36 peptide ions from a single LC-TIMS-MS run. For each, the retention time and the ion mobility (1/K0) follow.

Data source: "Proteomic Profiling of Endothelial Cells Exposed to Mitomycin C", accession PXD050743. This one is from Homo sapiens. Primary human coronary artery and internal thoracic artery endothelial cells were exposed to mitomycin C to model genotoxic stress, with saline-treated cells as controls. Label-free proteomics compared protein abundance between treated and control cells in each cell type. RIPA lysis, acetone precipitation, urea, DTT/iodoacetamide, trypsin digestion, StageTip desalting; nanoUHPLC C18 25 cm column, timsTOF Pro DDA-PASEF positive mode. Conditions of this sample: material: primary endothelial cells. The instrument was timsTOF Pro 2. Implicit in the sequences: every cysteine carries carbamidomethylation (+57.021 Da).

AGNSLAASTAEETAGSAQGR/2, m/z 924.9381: 14.3 min, 1/K0 1.141
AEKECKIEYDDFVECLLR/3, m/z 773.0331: 49.8 min, 1/K0 0.917
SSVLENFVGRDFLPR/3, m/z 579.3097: 52.3 min, 1/K0 0.817
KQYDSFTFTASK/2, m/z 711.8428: 20.3 min, 1/K0 0.968
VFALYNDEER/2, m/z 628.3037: 25.8 min, 1/K0 0.959
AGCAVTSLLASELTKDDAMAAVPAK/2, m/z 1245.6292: 52.1 min, 1/K0 1.434
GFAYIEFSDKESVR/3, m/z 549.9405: 33.2 min, 1/K0 0.831
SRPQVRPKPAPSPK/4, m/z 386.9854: 6.1 min, 1/K0 0.771
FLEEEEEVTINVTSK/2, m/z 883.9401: 35.8 min, 1/K0 1.107
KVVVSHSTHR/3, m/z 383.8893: 2.6 min, 1/K0 0.713
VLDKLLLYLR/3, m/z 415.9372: 50.6 min, 1/K0 0.787
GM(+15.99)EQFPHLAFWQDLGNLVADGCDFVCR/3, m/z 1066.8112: 62.1 min, 1/K0 1.110
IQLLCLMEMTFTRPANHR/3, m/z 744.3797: 59.0 min, 1/K0 0.926
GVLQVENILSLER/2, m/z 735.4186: 53.6 min, 1/K0 1.022
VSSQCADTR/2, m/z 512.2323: 5.4 min, 1/K0 0.835
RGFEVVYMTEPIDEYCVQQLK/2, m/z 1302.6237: 49.6 min, 1/K0 1.356
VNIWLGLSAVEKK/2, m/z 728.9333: 46.1 min, 1/K0 1.064
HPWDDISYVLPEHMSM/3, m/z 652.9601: 54.6 min, 1/K0 0.907
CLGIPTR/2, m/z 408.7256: 18.1 min, 1/K0 0.776
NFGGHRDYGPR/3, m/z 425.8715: 7.3 min, 1/K0 0.741
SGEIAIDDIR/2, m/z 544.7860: 25.3 min, 1/K0 0.885
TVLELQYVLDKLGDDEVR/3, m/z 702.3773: 58.5 min, 1/K0 0.943
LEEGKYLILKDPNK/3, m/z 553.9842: 22.3 min, 1/K0 0.840
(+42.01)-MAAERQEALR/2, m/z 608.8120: 23.3 min, 1/K0 0.946
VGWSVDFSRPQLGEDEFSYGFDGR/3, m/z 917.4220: 53.0 min, 1/K0 0.995
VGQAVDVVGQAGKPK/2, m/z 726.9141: 13.3 min, 1/K0 1.085
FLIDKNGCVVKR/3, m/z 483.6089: 17.2 min, 1/K0 0.782
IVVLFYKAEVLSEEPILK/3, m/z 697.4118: 56.4 min, 1/K0 0.978
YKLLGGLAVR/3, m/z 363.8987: 30.8 min, 1/K0 0.758
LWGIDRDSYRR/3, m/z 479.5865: 19.6 min, 1/K0 0.781
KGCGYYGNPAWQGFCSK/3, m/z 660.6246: 26.3 min, 1/K0 0.842
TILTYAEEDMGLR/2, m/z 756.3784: 46.8 min, 1/K0 1.051
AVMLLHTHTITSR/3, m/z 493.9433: 18.7 min, 1/K0 0.848
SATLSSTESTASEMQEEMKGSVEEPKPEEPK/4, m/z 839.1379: 30.6 min, 1/K0 1.046
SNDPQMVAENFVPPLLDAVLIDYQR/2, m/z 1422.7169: 63.9 min, 1/K0 1.394
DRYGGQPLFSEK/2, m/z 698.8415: 18.8 min, 1/K0 0.977